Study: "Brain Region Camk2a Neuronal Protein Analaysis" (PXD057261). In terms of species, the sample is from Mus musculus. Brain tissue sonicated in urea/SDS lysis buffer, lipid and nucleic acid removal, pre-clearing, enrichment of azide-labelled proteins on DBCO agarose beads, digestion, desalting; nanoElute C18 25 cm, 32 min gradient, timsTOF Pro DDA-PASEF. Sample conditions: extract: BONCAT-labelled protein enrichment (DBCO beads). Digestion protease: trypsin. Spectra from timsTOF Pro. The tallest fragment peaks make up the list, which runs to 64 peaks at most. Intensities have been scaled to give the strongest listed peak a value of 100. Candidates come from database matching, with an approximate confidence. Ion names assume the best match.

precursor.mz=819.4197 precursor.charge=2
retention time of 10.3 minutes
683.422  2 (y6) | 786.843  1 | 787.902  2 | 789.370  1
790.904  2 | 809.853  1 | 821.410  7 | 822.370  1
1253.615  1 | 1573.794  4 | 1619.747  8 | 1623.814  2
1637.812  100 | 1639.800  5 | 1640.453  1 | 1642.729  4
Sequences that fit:
1. [-17.0265]-QQNQESEKPLQVAR, probability 60%
Precursor neutral mass: 1636.825 Da